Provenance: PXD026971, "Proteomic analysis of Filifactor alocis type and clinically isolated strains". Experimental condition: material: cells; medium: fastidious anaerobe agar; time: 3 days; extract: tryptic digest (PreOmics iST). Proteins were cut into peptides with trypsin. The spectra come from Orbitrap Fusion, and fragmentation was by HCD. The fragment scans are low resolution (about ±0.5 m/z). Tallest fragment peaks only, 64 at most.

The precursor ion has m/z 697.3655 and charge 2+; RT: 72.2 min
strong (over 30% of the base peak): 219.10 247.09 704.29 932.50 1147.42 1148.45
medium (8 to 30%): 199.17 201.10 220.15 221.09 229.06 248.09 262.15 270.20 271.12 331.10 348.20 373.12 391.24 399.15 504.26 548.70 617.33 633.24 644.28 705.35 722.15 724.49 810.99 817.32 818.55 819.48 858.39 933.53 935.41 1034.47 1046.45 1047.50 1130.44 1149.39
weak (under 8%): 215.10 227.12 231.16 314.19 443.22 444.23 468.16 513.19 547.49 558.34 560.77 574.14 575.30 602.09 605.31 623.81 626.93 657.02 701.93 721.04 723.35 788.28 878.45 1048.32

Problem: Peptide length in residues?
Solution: It has 12 residues.

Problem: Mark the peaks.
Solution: 262.15 y2 | 391.24 y3 | 504.26 y4 | 617.33 y5 | 704.29 y6 | 817.32 y7 | 932.50 y8 | 1046.45 y9 | 1147.42 y10 | 623.81 y11²⁺ | 247.09 b2 | 348.20 b3 | 373.12 y3-H2O | 229.06 b2-H2O | 444.23 b4-H2O | 219.10 a2 | 705.35 y6 M+1 | 933.53 y8 M+1 | 1047.50 y9 M+1

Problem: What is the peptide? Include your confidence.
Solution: FVTNDISLIEDK
Confidence in the match: 99%